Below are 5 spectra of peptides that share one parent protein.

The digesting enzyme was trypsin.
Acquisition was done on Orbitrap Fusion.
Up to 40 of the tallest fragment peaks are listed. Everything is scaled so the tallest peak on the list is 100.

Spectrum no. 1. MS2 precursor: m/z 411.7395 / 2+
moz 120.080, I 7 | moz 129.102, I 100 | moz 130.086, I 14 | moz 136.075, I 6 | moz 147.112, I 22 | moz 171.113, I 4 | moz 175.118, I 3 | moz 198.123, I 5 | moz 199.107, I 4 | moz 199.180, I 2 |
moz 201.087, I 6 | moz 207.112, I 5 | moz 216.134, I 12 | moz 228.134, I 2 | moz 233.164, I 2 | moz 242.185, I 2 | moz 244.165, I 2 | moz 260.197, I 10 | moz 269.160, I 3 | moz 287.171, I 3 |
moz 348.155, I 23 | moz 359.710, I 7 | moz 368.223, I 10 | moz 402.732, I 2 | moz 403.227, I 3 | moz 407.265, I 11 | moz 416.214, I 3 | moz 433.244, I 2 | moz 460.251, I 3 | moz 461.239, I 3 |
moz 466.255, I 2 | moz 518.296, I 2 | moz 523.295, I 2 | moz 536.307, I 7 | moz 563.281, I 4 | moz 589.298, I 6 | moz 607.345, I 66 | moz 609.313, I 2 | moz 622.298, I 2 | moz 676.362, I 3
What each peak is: 147.112 -> y1, 260.197 -> y2, 407.265 -> y3, 536.307 -> y4, 607.345 -> y5, 368.223 -> y6++, 216.134 -> b2, 287.171 -> b3, 416.214 -> b4, 563.281 -> b5, 676.362 -> b6, 129.102 -> y1-H2O, 130.086 -> y1-NH3, 242.185 -> y2-H2O, 518.296 -> y4-H2O, 359.710 -> y6-NH3++, 198.123 -> b2-H2O, 199.107 -> b2-NH3, 269.160 -> b3-H2O, 402.732 -> p-H2O++, 403.227 -> p-NH3++, 201.087 -> AE internal, 348.155 -> AEF internal, 461.239 -> AEFL internal, 120.080 -> imm(F)
Top hit: SKAEFLK
Confidence: 0.99

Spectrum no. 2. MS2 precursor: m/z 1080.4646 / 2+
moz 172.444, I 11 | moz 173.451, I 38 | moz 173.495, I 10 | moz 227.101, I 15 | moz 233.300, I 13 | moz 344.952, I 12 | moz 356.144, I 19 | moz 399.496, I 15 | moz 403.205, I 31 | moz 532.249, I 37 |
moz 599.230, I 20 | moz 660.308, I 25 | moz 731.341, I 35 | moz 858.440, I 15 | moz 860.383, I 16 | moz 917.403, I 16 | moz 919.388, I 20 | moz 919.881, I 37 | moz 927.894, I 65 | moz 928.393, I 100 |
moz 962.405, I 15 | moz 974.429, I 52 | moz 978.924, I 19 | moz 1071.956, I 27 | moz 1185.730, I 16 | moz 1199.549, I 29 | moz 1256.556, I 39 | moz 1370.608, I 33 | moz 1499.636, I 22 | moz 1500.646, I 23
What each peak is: 660.308 -> y6, 731.341 -> y7, 860.383 -> y8, 917.403 -> y9, 974.429 -> y10, 1199.549 -> y12, 1256.556 -> y13, 1370.608 -> y14, 1499.636 -> y15, 927.894 -> y18++, 403.205 -> b4, 532.249 -> b5, 1500.646 -> b15, 919.388 -> y18-NH3++, 1071.956 -> p-NH3++, 227.101 -> PE internal, 356.144 -> PEE internal, 599.230 -> PEEEN internal, 928.393 -> y18++ iso1
Top hit: FGTPEEENGPQGGEAQEGNGR
Confidence: 0.99

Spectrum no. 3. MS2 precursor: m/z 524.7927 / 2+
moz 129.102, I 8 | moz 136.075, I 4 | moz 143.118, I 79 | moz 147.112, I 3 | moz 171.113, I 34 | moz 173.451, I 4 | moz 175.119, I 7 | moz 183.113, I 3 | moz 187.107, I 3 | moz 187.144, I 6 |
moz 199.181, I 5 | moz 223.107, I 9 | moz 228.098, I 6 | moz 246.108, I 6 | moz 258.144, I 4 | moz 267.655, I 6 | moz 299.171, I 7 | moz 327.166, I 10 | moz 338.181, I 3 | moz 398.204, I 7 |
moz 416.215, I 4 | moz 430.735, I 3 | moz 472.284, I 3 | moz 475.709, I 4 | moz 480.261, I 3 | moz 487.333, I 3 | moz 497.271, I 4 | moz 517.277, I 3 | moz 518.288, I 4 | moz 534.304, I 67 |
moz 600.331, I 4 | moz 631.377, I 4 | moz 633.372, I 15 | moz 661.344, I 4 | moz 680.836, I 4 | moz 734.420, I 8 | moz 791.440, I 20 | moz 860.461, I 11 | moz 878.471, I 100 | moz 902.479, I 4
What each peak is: 175.119 -> y1, 338.181 -> y2, 534.304 -> y4, 633.372 -> y5, 734.420 -> y6, 791.440 -> y7, 878.471 -> y8, 171.113 -> b2, 258.144 -> b3, 416.215 -> b5, 517.277 -> y4-NH3, 860.461 -> y8-H2O, 430.735 -> y8-H2O++, 398.204 -> b5-H2O, 497.271 -> b6-H2O, 143.118 -> a2, 187.107 -> VS internal, 228.098 -> SGT-H2O internal, 246.108 -> SGT internal, 136.075 -> imm(Y)
Top hit: AVSGTVPVYR
Confidence: 0.99

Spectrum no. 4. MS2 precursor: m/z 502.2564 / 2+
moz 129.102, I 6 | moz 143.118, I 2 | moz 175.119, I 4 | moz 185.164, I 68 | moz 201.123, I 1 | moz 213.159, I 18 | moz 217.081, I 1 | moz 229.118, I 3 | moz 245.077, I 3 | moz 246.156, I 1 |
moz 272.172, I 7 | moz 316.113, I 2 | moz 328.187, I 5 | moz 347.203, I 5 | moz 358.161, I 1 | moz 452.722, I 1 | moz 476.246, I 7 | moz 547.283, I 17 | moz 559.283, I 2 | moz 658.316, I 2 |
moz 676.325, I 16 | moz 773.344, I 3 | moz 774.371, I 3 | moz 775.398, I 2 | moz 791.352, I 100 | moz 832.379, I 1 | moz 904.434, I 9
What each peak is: 175.119 -> y1, 246.156 -> y2, 347.203 -> y3, 476.246 -> y4, 547.283 -> y5, 676.325 -> y6, 791.352 -> y7, 904.434 -> y8, 452.722 -> y8++, 213.159 -> b2, 328.187 -> b3, 658.316 -> y6-H2O, 773.344 -> y7-H2O, 185.164 -> a2, 201.123 -> ID-CO internal, 217.081 -> DE-CO internal, 229.118 -> ID internal, 245.077 -> DE internal, 316.113 -> DEA internal, 358.161 -> IDE internal
Top hit: VIDEAETAR
Confidence: 0.99

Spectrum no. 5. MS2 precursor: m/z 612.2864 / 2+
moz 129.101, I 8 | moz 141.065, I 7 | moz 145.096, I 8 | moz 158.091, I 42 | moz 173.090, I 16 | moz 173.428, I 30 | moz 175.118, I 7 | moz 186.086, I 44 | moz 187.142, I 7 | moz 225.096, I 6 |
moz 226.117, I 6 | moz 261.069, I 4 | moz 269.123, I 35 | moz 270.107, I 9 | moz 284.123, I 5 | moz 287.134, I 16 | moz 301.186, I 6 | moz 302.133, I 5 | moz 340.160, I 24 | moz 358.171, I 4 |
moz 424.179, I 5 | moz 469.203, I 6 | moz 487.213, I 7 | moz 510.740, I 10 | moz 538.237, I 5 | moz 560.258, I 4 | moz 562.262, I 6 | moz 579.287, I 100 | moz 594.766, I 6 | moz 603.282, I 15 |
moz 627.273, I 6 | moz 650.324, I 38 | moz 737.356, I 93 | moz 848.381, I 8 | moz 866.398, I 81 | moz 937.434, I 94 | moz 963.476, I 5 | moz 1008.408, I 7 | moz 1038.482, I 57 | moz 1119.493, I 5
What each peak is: 175.118 -> y1, 579.287 -> y5, 650.324 -> y6, 737.356 -> y7, 866.398 -> y8, 937.434 -> y9, 1038.482 -> y10, 186.086 -> b2, 287.134 -> b3, 358.171 -> b4, 487.213 -> b5, 562.262 -> y5-NH3, 848.381 -> y8-H2O, 510.740 -> y10-H2O++, 269.123 -> b3-H2O, 270.107 -> b3-NH3, 340.160 -> b4-H2O, 469.203 -> b5-H2O, 627.273 -> b7-H2O, 158.091 -> a2, 603.282 -> p-H2O++, 145.096 -> AT-CO internal, 173.090 -> AT internal, 284.123 -> TAE-H2O internal, 302.133 -> TAE internal
Top hit: NATAESAPSGYR
Confidence: 0.99

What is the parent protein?
Phosphoenolpyruvate-dependent sugar phosphotransferase system, EIIA 2 (CLOSTASPAR_01687, C0CXG6, [Clostridium] asparagiforme).

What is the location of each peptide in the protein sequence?
SKAEFLK (138-144), VIDEAETAR (145-153), FGTPEEENGPQGGEAQEGNGR (154-174), NATAESAPSGYR (199-210), AVSGTVPVYR (304-313).

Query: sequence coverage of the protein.
The sequence coverage is 59 of 677 residues, equal to 9%.